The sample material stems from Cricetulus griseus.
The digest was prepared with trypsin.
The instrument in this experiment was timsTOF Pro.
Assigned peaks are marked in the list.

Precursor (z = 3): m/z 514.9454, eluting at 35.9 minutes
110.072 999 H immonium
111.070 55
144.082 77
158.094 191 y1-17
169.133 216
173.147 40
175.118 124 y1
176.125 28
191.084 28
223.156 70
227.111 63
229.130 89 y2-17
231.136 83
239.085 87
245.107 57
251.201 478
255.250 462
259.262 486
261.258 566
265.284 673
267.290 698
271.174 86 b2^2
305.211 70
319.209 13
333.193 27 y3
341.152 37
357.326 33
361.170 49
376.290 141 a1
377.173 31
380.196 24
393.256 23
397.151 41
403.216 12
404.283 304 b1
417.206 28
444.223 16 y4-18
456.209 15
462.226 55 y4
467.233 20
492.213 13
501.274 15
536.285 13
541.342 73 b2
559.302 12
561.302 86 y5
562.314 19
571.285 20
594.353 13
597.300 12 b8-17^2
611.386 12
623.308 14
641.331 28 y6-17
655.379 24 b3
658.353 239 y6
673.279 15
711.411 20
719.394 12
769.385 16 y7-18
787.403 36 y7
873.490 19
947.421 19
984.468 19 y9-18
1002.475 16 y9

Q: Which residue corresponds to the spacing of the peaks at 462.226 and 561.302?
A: The two peaks differ by 99.076; this matches valine (V), residue mass 99.068.

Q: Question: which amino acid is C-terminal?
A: That is arginine (R).

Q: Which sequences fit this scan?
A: (+304.21)-VHNTEPVESAR (99%)

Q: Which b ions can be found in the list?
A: b1, b2 and b3.

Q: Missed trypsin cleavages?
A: No missed cleavages.

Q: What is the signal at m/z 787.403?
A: The m/z 787.403 peak is y7, meaning the last 7 residues (EPVESAR), charge 1+.

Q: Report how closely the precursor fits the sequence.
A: Error in ppm: +1.4 (calculated m/z 514.9447).